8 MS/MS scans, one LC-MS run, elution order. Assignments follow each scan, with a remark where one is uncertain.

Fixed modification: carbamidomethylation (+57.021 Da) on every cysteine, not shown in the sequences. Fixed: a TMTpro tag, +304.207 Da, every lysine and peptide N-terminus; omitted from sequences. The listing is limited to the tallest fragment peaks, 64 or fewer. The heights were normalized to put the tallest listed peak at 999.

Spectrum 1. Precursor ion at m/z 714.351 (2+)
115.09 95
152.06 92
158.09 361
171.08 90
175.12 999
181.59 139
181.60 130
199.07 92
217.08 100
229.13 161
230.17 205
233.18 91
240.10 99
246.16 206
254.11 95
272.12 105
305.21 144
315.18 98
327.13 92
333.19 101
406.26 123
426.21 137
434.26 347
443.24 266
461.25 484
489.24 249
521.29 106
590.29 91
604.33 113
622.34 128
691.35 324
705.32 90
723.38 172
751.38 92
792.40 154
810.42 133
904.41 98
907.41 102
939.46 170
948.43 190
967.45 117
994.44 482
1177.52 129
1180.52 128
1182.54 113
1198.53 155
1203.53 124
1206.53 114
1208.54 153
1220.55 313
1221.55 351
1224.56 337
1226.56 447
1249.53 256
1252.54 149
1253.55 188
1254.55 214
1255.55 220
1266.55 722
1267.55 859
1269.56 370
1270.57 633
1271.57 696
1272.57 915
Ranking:
1. ESTTS(+27.99)EQSAR (confidence 0.60)
2. ESTTSEQS(+27.99)AR (confidence 0.10)
3. ESTT(+27.99)SEQSAR (confidence 0.05)
4. another sequence or form (confidence 0.25)
The site of the modification is ambiguous.
Observed mass: 1426.687 Da
Peak annotations, assuming the first: 175.12 [y1] | 246.16 [y2] | 333.19 [y3] | 461.25 [y4] | 590.29 [y5] | 705.32 [y6] | 907.41 [y8] | 994.44 [y9] | 434.26 [b1] | 521.29 [b2] | 622.34 [b3] | 723.38 [b4] | 967.45 [b6] | 1182.54 [b8] | 158.09 [y1-NH3] | 229.13 [y2-NH3] | 315.18 [y3-H2O] | 443.24 [y4-H2O] | 604.33 [b3-H2O] | 406.26 [a1] | 939.46 [a6] | 305.21 [cleaved tag]

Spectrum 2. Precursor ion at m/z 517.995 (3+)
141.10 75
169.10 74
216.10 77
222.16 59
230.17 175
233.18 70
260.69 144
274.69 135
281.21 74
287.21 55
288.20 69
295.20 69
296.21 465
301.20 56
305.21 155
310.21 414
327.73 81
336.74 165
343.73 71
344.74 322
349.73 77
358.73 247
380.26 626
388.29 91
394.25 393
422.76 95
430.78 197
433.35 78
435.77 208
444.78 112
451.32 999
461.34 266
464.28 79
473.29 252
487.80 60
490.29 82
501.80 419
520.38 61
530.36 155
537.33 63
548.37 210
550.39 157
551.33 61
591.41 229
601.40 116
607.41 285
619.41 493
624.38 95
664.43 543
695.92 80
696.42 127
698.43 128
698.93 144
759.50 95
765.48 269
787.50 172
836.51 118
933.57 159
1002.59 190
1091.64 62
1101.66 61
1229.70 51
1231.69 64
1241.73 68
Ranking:
1. M(+15.99)PLLLNPK at M+2 (confidence 0.20)
2. ISGVQVNVK (confidence 0.10)
3. another sequence or form (confidence 0.70)
Different peptides fit this precursor.
Observed mass: 1550.963 Da (M+2 peak)
Peak annotations, assuming the first: 451.32 [y1] | 548.37 [y2] | 274.69 [y2^2+] | 1002.59 [b6] | 530.36 [y2-H2O] | 305.21 [cleaved tag]

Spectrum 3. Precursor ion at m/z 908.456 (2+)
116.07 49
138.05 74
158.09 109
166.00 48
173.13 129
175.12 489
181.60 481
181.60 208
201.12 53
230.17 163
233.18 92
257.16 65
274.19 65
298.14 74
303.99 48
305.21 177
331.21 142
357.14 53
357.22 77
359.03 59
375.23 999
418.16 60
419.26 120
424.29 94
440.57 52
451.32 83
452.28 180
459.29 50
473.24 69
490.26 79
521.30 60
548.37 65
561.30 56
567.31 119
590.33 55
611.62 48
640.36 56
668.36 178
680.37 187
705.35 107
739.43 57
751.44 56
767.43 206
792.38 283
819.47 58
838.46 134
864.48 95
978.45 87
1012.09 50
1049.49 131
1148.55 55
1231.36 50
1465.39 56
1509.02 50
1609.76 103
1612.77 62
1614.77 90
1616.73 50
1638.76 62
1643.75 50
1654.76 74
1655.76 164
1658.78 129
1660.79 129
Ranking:
1. FS(+27.99)TVAGESGSADTVR (confidence 0.75)
2. FST(+27.99)VAGESGSADTVR (confidence 0.15)
The site of the modification is ambiguous.
Observed mass: 1814.897 Da
Peak annotations, assuming the first: 175.12 [y1] | 274.19 [y2] | 375.23 [y3] | 490.26 [y4] | 561.30 [y5] | 705.35 [y7] | 792.38 [y8] | 978.45 [y10] | 1049.49 [y11] | 1148.55 [y12] | 452.28 [b1] | 567.31 [b2] | 668.36 [b3] | 767.43 [b4] | 838.46 [b5] | 158.09 [y1-NH3] | 257.16 [y2-NH3] | 357.22 [y3-H2O] | 473.24 [y4-NH3] | 424.29 [a1] | 640.36 [a3] | 739.43 [a4] | 173.13 [internal TV-CO] | 201.12 [internal TV] | 305.21 [cleaved tag]

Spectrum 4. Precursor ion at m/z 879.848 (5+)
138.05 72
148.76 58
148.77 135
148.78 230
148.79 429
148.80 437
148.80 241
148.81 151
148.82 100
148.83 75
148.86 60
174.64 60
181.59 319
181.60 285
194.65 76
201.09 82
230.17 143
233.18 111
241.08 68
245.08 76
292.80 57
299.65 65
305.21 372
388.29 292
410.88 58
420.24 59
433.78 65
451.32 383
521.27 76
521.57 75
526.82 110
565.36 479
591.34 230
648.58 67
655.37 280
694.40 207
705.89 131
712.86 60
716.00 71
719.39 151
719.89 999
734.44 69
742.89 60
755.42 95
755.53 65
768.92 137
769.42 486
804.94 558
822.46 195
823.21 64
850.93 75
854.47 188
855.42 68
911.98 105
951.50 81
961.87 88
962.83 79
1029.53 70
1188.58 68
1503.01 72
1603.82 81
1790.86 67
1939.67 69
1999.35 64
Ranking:
1. KEEGEQEVAVDEGSDENKVEAEEEGAENK at M+1 (confidence 0.98)
Chemical formula: C159[13C]28H301N39[15N]8O72
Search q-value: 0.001
Observed mass: 4394.204 Da (M+1 peak)
Peak annotations: 451.32 [y1] | 565.36 [y2] | 694.40 [y3] | 822.46 [y5] | 951.50 [y6] | 433.78 [b2^2+] | 526.82 [b4^2+] | 591.34 [b5^2+] | 655.37 [b6^2+] | 719.89 [b7^2+] | 769.42 [b8^2+] | 804.94 [b9^2+] | 854.47 [b10^2+] | 911.98 [b11^2+] | 962.83 [b18^3+] | 201.09 [internal EA] | 245.08 [internal DE] | 305.21 [cleaved tag]

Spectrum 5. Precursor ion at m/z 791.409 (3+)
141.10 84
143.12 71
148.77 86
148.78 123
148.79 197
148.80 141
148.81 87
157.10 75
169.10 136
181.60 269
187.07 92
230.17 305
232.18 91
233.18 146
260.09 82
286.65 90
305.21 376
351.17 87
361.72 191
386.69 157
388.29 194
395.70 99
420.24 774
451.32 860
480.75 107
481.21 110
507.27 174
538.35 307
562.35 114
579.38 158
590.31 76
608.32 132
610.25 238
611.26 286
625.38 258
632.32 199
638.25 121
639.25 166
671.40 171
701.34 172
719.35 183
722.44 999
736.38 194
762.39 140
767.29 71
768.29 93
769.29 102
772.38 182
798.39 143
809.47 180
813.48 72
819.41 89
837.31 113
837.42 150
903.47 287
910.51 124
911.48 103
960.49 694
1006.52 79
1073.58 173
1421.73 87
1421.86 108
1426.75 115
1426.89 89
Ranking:
1. DPDSALGISDGETSPSSK at M+1 (confidence 0.99)
Chemical formula: C87[13C]14H165N21[15N]4O39
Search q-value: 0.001
Observed mass: 2371.205 Da (M+1 peak)
Peak annotations: 451.32 [y1] | 538.35 [y2] | 625.38 [y3] | 722.44 [y4] | 361.72 [y4^2+] | 809.47 [y5] | 910.51 [y6] | 420.24 [b1] | 632.32 [b3] | 719.35 [b4] | 903.47 [b6] | 960.49 [b7] | 1073.58 [b8] | 701.34 [b4-H2O] | 772.38 [b5-H2O] | 187.07 [internal GE] | 260.09 [internal SDG] | 305.21 [cleaved tag]

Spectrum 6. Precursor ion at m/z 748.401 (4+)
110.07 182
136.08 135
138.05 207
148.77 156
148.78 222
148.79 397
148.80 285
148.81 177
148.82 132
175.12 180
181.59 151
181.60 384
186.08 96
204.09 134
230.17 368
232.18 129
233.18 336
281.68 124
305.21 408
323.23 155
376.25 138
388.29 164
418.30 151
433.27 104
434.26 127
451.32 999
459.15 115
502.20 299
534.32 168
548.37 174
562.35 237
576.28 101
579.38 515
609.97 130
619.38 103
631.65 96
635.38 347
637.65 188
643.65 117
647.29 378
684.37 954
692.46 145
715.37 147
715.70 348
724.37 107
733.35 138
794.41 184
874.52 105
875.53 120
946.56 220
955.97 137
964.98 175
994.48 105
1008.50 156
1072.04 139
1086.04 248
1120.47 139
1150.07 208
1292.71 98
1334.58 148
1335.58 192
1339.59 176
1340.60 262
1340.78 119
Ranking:
1. QTMQ(+0.98)VDEHARPQTTLEQLQK (confidence 0.95)
Chemical formula: C115[13C]14H214N32[15N]4O42S
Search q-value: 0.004
Observed mass: 2989.575 Da
Peak annotations: 451.32 [y1] | 579.38 [y2] | 692.46 [y3] | 433.27 [b1] | 534.32 [b2] | 794.41 [b4] | 1008.50 [b6] | 609.97 [b13^3+] | 964.98 [b14^2+] | 643.65 [b14^3+] | 1086.04 [b16^2+] | 724.37 [b16^3+] | 1150.07 [b17^2+] | 562.35 [y2-NH3] | 281.68 [y2-NH3^2+] | 955.97 [b14-H2O^2+] | 110.07 [immonium H] | 305.21 [cleaved tag]

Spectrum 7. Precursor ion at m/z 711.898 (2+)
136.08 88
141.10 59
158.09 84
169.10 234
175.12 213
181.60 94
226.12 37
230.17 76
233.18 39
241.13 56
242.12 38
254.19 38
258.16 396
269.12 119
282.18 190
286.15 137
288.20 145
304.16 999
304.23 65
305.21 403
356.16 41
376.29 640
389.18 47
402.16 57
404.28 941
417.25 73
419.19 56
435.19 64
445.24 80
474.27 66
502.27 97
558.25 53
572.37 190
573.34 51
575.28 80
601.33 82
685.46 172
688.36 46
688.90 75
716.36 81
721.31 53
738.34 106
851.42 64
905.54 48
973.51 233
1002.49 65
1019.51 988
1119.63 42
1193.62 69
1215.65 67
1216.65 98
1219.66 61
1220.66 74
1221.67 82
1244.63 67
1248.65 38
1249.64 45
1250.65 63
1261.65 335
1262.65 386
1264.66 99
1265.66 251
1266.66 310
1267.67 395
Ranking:
1. VPAIYGVDT(+27.99)R (confidence 0.90)
Chemical formula: C58[13C]7H104N14[15N]2O19
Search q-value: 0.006
Observed mass: 1421.781 Da
Peak annotations: 175.12 [y1] | 304.16 [y2] | 419.19 [y3] | 575.28 [y5] | 738.34 [y6] | 851.42 [y7] | 1019.51 [y9] | 404.28 [b1] | 572.37 [b3] | 685.46 [b4] | 905.54 [b6] | 1119.63 [b8] | 158.09 [y1-NH3] | 286.15 [y2-H2O] | 402.16 [y3-NH3] | 558.25 [y5-NH3] | 721.31 [y6-NH3] | 1002.49 [y9-NH3] | 376.29 [a1] | 141.10 [internal PA-CO] | 169.10 [internal PA] | 282.18 [internal PAI] | 435.19 [internal YGVD] | 445.24 [internal PAIY] | 502.27 [internal PAIYG] | 601.33 [internal PAIYGV] | 136.08 [immonium Y] | 305.21 [cleaved tag]

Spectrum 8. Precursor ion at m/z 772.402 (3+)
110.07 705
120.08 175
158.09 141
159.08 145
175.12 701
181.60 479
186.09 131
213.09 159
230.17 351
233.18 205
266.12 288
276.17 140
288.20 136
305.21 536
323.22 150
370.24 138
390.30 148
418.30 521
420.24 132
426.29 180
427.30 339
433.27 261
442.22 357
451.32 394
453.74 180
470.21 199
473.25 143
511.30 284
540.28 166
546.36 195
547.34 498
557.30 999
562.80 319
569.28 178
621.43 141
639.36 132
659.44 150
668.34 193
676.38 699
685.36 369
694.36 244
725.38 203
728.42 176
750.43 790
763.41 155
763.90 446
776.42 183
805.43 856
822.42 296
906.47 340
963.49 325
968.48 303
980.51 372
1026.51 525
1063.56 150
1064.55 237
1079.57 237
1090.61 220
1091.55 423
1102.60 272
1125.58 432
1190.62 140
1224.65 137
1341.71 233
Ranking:
1. LEEETGQVVGFHQPGS(+27.99)IR (confidence 0.85)
2. another sequence or form (confidence 0.15)
Chemical formula: C95[13C]7H160N26[15N]2O33
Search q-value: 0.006
Observed mass: 2314.184 Da
Peak annotations: 175.12 [y1] | 288.20 [y2] | 557.30 [y5] | 685.36 [y6] | 822.42 [y7] | 1026.51 [y9] | 1125.58 [y10] | 1224.65 [y11] | 418.30 [b1] | 547.34 [b2] | 676.38 [b3] | 805.43 [b4] | 906.47 [b5] | 963.49 [b6] | 1091.55 [b7] | 1190.62 [b8] | 158.09 [y1-NH3] | 540.28 [y5-NH3] | 668.34 [y6-NH3] | 390.30 [a1] | 1063.56 [a7] | 159.08 [internal TG] | 186.09 [internal GQ] | 266.12 [internal HQ] | 470.21 [internal GFHQ] | 110.07 [immonium H] | 120.08 [immonium F] | 305.21 [cleaved tag]

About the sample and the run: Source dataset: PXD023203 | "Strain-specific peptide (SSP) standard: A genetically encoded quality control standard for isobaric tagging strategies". The specimen is from Mus musculus. Experimental condition: material: liver; mixed channels: liver from 8 mouse strains (129S1/SvImJ, A/J, C57BL/6J, CAST/EiJ, NOD/ShiLtJ, NZO/HlLtJ, PWK/PhJ, WSB/EiJ). The peptides result from digestion with trypsin. Fragmentation: HCD; instrument: Orbitrap Eclipse.